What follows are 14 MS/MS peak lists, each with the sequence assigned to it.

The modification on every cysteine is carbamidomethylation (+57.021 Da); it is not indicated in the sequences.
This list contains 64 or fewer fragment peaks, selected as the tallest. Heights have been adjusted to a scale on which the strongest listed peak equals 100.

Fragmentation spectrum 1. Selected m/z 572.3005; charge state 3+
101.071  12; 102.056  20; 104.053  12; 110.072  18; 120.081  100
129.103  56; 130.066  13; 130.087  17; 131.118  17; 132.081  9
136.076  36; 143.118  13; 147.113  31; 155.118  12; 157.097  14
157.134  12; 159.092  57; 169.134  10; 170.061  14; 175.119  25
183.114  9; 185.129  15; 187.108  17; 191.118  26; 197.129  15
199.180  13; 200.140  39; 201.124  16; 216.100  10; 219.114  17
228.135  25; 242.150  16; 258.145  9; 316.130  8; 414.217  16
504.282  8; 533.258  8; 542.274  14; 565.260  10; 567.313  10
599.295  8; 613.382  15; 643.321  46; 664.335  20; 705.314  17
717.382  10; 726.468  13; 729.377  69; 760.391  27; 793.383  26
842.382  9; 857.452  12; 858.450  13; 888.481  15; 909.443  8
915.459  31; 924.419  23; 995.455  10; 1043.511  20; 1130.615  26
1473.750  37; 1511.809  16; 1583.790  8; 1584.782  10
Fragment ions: 175.119 = y1 +R | 760.391 = y6 | 888.481 = y7 +K | 1130.615 = y9 +EL | 1473.750 = y12 +DVE | 242.150 = b2 +LQ | 1583.790 = y13-H2O | 1584.782 = y13-NH3 | 101.071 = Q immonium | 102.056 = E immonium | 110.072 = H immonium | 120.081 = F immonium
First choice: LQDVEELKGHPFFR
Certainty: 0.90

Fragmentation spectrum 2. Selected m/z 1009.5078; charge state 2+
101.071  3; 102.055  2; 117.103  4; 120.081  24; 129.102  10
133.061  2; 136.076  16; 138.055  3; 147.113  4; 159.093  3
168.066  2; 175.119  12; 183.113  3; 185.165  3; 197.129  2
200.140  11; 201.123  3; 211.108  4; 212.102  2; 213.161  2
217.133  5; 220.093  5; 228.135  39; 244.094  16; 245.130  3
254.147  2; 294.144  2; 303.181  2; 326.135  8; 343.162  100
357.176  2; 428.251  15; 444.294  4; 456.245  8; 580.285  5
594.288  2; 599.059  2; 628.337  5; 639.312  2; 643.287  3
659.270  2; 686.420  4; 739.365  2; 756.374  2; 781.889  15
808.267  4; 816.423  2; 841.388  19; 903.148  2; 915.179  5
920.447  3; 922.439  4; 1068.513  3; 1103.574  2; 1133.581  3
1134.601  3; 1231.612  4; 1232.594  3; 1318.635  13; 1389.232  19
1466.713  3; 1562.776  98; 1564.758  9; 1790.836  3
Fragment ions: 175.119 = y1 +R | 444.294 = y4 +GVL | 686.420 = y6 +LE | 1231.612 = y11 | 1562.776 = y14 +PFS | 781.889 = y14^2 | 228.135 = b2 +VQ | 343.162 = b3 +D | 456.245 = b4 +I | 211.108 = b2-NH3 | 326.135 = b3-NH3 | 200.140 = a2 | 428.251 = a4 | 185.165 = int(VL-CO) | 213.161 = int(VL) | 217.133 = int(PF-CO) | 244.094 = int(QD) | 245.130 = int(PF) | 357.176 = int(QDI) | 101.071 = Q immonium | 102.055 = E immonium | 120.081 = F immonium
First choice: VQDIPFSEDTAELEGVLR
Certainty: 0.90

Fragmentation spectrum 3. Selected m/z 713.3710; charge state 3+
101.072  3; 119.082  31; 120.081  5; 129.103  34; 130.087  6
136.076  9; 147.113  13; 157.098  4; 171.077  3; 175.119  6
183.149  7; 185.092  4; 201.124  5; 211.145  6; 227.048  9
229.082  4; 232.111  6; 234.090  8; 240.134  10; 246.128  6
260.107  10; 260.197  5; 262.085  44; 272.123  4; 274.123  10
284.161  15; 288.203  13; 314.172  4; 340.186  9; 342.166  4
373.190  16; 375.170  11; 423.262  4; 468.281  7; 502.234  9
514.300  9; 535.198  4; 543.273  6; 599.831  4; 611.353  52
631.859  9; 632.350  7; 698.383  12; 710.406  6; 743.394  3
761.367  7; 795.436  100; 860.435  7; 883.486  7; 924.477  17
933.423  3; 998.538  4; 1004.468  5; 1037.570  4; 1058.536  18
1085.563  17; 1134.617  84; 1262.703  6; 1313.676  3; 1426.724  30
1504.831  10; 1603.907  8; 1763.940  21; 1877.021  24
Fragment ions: 175.119 = y1 +R | 288.203 = y2 +I | 514.300 = y4 +PE | 611.353 = y5 +P | 698.383 = y6 +S | 795.436 = y7 +P | 924.477 = y8 +E | 1037.570 = y9 +I | 1134.617 = y10 +P | 1262.703 = y11 +K | 631.859 = y11^2 | 1504.831 = y13 +LE | 1603.907 = y14 +V | 1763.940 = y15 +C | 1877.021 = y16 +L | 262.085 = b2 +TC | 375.170 = b3 +L | 535.198 = b4 +C | 234.090 = a2 | 157.098 = int(PS-CO) | 183.149 = int(PI-CO) | 185.092 = int(PS) | 211.145 = int(PI) | 232.111 = int(CV-CO) | 246.128 = int(CL-CO) | 260.107 = int(CV) | 274.123 = int(CL) | 340.186 = int(PIE) | 373.190 = int(LCV) | 468.281 = int(LEKP) | 502.234 = int(CVLE)
First choice: TCLCVLEKPIEPSPPEIR
Certainty: 0.99

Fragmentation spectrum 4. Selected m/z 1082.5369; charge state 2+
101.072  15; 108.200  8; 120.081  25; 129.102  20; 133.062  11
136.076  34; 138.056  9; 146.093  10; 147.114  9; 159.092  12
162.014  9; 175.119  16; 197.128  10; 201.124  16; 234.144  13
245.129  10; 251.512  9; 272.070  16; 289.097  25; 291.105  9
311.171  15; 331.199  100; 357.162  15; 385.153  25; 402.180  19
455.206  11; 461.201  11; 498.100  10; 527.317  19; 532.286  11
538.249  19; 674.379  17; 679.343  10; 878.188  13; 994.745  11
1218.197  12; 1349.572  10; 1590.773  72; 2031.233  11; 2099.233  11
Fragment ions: 147.114 = y1 +K | 234.144 = y2 +S | 331.199 = y3 +P | 527.317 = y5 +PV | 674.379 = y6 +F | 1590.773 = y14 | 289.097 = b2 +QC | 402.180 = b3 +I | 129.102 = y1-H2O | 272.070 = b2-NH3 | 385.153 = b3-NH3 | 455.206 = b4-H2O | 101.072 = a1 | 197.128 = int(PV) | 245.129 = int(PF) | 461.201 = int(PFTD) | 120.081 = F immonium
First choice: QCIATPFTDLEDVFPVPSK
Certainty: 0.90

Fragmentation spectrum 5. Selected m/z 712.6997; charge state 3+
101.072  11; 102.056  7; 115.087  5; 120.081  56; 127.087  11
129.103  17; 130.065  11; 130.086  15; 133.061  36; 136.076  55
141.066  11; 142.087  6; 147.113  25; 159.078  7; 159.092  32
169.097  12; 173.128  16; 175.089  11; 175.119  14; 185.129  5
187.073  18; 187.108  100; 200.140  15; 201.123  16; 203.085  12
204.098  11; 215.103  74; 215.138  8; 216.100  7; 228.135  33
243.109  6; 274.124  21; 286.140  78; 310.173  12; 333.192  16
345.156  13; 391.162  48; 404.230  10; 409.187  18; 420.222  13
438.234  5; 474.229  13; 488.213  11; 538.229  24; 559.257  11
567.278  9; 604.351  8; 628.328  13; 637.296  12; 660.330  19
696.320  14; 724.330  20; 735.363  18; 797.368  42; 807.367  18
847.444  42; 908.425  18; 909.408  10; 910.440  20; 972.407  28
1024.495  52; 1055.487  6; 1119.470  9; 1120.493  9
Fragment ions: 147.113 = y1 +K | 310.173 = y2 +Y | 438.234 = y3 +Q | 567.278 = y4 +E | 696.320 = y5 +E | 797.368 = y6 +T | 1024.495 = y8 +NL | 228.135 = b2 +IN | 628.328 = b6 | 129.103 = y1-H2O | 130.086 = y1-NH3 | 420.222 = y3-H2O | 200.140 = a2 | 101.072 = Q immonium | 102.056 = E immonium | 136.076 = Y immonium
First choice: INLSEALGNSINLTEEQYK
Certainty: 0.99

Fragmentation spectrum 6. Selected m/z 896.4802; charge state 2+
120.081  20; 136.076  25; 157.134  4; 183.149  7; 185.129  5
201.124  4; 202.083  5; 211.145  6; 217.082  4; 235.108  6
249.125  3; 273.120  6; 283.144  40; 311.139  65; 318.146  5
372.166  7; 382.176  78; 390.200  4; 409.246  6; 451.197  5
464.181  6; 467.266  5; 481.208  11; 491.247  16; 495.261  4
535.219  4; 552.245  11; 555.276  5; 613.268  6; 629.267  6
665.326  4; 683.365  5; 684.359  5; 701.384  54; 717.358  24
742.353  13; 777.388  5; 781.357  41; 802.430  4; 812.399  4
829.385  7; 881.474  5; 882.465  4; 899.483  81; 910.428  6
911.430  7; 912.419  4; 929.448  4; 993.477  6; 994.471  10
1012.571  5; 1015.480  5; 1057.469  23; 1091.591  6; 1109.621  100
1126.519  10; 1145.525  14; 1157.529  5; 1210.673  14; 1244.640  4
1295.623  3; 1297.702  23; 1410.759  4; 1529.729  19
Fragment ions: 390.200 = y3 +NEK | 491.247 = y4 +T | 701.384 = y6 +PI | 802.430 = y7 +T | 899.483 = y8 +P | 1012.571 = y9 +L | 1109.621 = y10 +P | 1210.673 = y11 +T | 1297.702 = y12 +S | 311.139 = b2 +FY | 382.176 = b3 +A | 495.261 = b4 +L | 684.359 = y6-NH3 | 881.474 = y8-H2O | 882.465 = y8-NH3 | 665.326 = b6-H2O | 283.144 = a2 | 467.266 = a4 | 157.134 = int(AL-CO) | 183.149 = int(PL-CO) | 185.129 = int(AL) | 201.124 = int(LS) | 211.145 = int(PL) | 235.108 = int(YA) | 409.246 = int(TPLP) | 555.276 = int(PITNE) | 120.081 = F immonium | 136.076 = Y immonium
First choice: FYALSTPLPTPITNEK
Certainty: 0.99

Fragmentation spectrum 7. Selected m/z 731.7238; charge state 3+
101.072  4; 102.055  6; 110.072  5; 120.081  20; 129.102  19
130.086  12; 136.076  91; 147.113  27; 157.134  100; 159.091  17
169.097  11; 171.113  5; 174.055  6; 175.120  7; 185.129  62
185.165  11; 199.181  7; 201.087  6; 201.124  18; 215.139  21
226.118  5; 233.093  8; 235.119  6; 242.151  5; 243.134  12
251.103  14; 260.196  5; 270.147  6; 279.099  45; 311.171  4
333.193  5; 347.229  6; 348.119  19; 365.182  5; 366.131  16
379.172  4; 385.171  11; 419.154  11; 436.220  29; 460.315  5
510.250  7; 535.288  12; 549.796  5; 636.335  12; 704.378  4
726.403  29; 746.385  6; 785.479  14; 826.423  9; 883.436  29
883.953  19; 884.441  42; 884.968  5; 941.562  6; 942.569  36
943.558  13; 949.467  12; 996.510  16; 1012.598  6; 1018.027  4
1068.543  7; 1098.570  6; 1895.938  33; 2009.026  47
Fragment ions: 147.113 = y1 +K | 260.196 = y2 +L | 347.229 = y3 +S | 460.315 = y4 +L | 942.569 = y10 | 726.403 = y14^2 | 883.953 = y17^2 +DEA | 1895.938 = y18 +E | 2009.026 = y19 +L | 185.129 = b2 +AI | 129.102 = y1-H2O | 130.086 = y1-NH3 | 996.510 = y19-NH3^2 | 157.134 = a2 | 169.097 = int(AP) | 171.113 = int(AV) | 201.087 = int(EA) | 201.124 = int(LS) | 215.139 = int(LE-CO) | 226.118 = int(QP) | 235.119 = int(PH) | 242.151 = int(GAL) | 243.134 = int(LE) | 101.072 = Q immonium | 102.055 = E immonium | 110.072 = H immonium | 120.081 = F immonium
First choice: AILEDEAPHFQPSAVGALSLK
Certainty: 0.90

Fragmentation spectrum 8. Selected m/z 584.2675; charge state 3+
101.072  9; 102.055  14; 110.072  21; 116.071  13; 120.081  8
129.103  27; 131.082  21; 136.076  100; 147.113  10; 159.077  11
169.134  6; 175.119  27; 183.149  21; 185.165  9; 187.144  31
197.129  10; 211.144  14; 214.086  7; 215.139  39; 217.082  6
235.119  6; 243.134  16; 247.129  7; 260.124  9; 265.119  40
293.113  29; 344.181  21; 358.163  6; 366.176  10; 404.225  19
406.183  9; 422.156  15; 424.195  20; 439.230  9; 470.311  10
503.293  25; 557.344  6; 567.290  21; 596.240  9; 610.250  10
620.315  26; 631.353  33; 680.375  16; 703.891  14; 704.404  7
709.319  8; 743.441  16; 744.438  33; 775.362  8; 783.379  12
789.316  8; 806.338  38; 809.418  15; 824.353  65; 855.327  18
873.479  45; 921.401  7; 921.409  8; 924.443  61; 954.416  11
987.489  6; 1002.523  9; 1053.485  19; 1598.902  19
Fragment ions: 147.113 = y1 +K | 610.250 = y5 | 855.327 = y7 +NM | 424.195 = b4 | 620.315 = b6 +PV | 783.379 = b7 +Y | 129.103 = y1-H2O | 406.183 = b4-H2O | 102.055 = E immonium | 110.072 = H immonium | 136.076 = Y immonium
First choice: HANTPVYINMCSSEK
Certainty: 0.90

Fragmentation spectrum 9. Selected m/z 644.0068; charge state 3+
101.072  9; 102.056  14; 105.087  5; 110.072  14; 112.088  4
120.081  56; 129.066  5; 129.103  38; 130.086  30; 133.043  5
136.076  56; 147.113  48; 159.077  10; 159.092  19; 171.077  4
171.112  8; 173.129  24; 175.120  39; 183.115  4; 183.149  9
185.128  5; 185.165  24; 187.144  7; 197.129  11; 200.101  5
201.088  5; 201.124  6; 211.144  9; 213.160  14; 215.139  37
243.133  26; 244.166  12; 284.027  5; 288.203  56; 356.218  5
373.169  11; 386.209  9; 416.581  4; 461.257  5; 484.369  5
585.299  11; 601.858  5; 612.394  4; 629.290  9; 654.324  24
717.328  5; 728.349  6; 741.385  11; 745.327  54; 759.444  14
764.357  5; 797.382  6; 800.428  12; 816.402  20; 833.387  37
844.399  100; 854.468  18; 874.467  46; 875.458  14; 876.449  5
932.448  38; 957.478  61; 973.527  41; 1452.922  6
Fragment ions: 147.113 = y1 +K | 759.444 = y7 | 874.467 = y8 +D | 973.527 = y9 +V | 585.299 = b5 | 745.327 = b6 +C | 373.169 = b6^2 | 844.399 = b7 +V | 957.478 = b8 +L | 129.103 = y1-H2O | 130.086 = y1-NH3 | 816.402 = a7 | 101.072 = Q immonium | 102.056 = E immonium | 112.088 = R-NH3 immonium | 133.043 = C(cam) immonium
First choice: RLEGECVLVDSAQNLVK
Certainty: 0.90

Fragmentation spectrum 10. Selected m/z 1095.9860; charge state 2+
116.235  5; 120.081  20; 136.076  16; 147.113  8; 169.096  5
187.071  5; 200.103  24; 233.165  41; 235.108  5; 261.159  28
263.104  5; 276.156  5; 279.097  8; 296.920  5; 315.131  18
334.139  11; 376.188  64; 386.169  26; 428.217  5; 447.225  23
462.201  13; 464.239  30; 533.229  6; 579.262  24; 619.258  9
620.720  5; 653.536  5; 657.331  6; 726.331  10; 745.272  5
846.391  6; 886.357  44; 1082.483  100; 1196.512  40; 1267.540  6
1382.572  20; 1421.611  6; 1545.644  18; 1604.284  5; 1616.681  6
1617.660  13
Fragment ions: 147.113 = y1 +K | 276.156 = y2 +E | 464.239 = y4 +ST | 579.262 = y5 +D | 726.331 = y6 +F | 886.357 = y7 +C | 1082.483 = y9 +PV | 1196.512 = y10 +N | 1267.540 = y11 +A | 1382.572 = y12 +D | 1545.644 = y13 +Y | 1616.681 = y14 +A | 261.159 = b2 +IF | 376.188 = b3 +D | 447.225 = b4 +A | 533.229 = y9-NH3^2 | 233.165 = a2 | 187.071 = int(DA) | 200.103 = int(AQ) | 235.108 = int(AY) | 263.104 = int(FD) | 279.097 = int(YD) | 315.131 = int(DAQ) | 334.139 = int(FDA) | 386.169 = int(DAQA) | 462.201 = int(FDAQ) | 619.258 = int(PVCFD) | 120.081 = F immonium | 136.076 = Y immonium
First choice: IFDAQAYDANPVCFDSTEK
Certainty: 0.99

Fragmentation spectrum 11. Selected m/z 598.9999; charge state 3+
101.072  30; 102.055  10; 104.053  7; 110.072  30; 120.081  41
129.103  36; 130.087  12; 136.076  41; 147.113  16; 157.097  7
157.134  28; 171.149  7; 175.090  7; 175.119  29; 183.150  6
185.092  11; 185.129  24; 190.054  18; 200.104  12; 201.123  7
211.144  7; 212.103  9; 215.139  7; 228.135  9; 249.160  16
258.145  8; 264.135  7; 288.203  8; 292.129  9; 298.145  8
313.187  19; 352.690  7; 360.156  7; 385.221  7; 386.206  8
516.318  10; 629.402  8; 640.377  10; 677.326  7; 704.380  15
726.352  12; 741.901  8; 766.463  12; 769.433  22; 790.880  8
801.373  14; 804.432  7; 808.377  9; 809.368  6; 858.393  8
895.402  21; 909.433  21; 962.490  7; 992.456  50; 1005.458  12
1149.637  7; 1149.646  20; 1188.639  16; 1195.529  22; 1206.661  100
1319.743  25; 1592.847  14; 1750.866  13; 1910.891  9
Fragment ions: 147.113 = y1 +K | 516.318 = y4 +LQQ | 629.402 = y5 +L | 766.463 = y6 +H | 1149.637 = y10 | 1206.661 = y11 +G | 1319.743 = y12 +I | 741.901 = y13^2 +Y | 185.129 = b2 +LA | 313.187 = b3 +Q | 129.103 = y1-H2O | 130.087 = y1-NH3 | 258.145 = y2-NH3 | 385.221 = y3-H2O | 386.206 = y3-NH3 | 1188.639 = y11-H2O | 1592.847 = y14-H2O | 157.134 = a2 | 101.072 = Q immonium | 110.072 = H immonium | 136.076 = Y immonium
First choice: LAQYIGPNTAHLLQQK
Certainty: 0.99

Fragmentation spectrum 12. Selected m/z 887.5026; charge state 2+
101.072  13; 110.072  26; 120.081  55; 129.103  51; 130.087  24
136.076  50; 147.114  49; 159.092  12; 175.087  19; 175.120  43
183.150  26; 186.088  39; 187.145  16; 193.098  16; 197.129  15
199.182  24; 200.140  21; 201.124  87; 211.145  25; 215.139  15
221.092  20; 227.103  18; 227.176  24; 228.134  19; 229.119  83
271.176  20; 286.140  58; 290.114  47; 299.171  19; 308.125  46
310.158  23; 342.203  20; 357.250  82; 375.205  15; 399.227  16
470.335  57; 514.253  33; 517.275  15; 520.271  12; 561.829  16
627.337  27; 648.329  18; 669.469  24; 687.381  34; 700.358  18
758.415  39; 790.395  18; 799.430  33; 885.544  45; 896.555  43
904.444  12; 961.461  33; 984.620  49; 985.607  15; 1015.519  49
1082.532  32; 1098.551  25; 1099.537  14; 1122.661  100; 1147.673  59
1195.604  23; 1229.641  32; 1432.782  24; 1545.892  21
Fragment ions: 147.114 = y1 +K | 470.335 = y4 +PLL | 669.469 = y6 +AK | 885.544 = y8 +TD | 984.620 = y9 +V | 1147.673 = y10 +Y | 1545.892 = y14 | 229.119 = b2 +DI | 342.203 = b3 +L | 399.227 = b4 +G | 514.253 = b5 +D | 627.337 = b6 +L | 790.395 = b7 +Y | 129.103 = y1-H2O | 130.087 = y1-NH3 | 201.124 = a2 | 286.140 = int(LGD) | 136.076 = Y immonium
First choice: DILGDLYVTDAKPLLK
Certainty: 0.99

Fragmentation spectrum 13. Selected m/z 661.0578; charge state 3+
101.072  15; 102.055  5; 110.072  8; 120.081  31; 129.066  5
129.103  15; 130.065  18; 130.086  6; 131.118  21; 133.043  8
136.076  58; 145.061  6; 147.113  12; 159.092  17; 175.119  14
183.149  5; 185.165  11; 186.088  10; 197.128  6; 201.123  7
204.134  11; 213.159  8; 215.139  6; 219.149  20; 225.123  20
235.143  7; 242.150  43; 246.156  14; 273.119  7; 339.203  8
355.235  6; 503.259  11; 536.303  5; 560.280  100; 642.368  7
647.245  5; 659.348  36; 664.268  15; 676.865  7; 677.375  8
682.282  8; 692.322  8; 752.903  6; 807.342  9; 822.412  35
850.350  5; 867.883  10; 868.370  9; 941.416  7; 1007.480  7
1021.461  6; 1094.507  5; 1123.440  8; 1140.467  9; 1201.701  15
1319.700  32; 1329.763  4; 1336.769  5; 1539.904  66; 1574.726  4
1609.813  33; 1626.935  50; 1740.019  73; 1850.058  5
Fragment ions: 147.113 = y1 +K | 204.134 = y2 +G | 1201.701 = y11 | 1329.763 = y12 +Q | 1539.904 = y14 +PI | 1626.935 = y15 +S | 1740.019 = y16 +L | 242.150 = b2 +LQ | 355.235 = b3 +L | 129.103 = y1-H2O | 130.086 = y1-NH3 | 1850.058 = y17-H2O | 225.123 = b2-NH3 | 339.203 = int(PIQ) | 101.072 = Q immonium | 136.076 = Y immonium
First choice: LQLSPIQPKRPAATYLGK
Certainty: 0.90

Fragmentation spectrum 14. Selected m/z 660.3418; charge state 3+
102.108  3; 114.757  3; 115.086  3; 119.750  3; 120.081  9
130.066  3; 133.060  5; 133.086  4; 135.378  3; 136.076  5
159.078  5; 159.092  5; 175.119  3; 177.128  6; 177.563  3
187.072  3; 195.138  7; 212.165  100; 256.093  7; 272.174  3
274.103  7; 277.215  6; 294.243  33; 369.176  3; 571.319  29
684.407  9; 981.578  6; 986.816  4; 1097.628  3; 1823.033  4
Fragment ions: 175.119 = y1 +R | 272.174 = y2 +P | 571.319 = y5 +AEV | 684.407 = y6 +L | 981.578 = y9 +PSL | 187.072 = b2 +DA | 274.103 = b3 +S | 256.093 = b3-H2O | 369.176 = b4-H2O | 159.078 = a2 | 120.081 = F immonium | 136.076 = Y immonium
First choice: DASLYSFVDPSLLAEVPR
Certainty: 0.90

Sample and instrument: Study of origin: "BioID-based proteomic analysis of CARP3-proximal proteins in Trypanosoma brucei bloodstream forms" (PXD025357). Origin (species): Trypanosoma brucei. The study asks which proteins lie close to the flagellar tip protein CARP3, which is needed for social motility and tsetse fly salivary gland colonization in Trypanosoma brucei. Protease: trypsin. Instrument | Q Exactive. Fragment m/z values are singly charged equivalents where a charge could be assigned, and as recorded otherwise.